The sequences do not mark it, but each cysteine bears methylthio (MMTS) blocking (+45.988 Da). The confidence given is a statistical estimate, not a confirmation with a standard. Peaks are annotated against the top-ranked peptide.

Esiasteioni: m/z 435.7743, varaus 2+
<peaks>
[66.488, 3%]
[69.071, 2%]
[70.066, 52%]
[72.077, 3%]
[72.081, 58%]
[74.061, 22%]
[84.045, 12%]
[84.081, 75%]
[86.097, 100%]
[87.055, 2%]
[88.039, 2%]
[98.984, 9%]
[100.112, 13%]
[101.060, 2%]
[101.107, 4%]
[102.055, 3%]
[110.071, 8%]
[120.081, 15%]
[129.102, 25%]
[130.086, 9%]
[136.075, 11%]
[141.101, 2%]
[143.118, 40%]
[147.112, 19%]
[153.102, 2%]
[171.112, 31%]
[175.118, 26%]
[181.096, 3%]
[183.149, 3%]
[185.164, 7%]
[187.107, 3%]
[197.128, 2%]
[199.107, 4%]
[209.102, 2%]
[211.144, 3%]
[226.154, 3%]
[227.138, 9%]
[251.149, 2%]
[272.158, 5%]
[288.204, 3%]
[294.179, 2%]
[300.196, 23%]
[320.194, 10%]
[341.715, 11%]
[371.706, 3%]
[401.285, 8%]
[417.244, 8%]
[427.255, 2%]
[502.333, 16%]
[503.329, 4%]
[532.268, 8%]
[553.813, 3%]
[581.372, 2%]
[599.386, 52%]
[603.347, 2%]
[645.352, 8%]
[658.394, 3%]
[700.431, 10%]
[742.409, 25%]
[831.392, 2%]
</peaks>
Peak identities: 175.118 y1 +R, 288.204 y2 +L, 401.285 y3 +I, 502.333 y4 +T, 599.386 y5 +P, 300.196 y5 2+, 700.431 y6 +T, 171.112 b2 +GL, 272.158 b3 +T, 581.372 y5-H2O, 341.715 y6-H2O 2+, 153.102 b2-H2O, 143.118 a2, 427.255 precursor-NH3 2+, 181.096 int TP-H2O, 199.107 int TP, 70.066 immonium P, 74.061 immonium T, 86.097 immonium L/I
What it could be:
#1 GLTPTILR, probability 99%
Theoretical neutral mass: 869.5335 Da
Precursor error: +0.7 ppm
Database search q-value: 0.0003
Source protein: Mitochondrial glycine transporter YMC1 (YMC1, P32331)
Location: 179-186
Observed mass: 869.534 Da

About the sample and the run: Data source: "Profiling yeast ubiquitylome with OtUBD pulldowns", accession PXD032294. Organism of origin: Saccharomyces cerevisiae. Sample details: material: whole cell lysate, affinity pulldown eluate; medium: YPD; time: mid-exponential phase. Proteolysis was carried out with trypsin. Mass spectrometer: Q Exactive.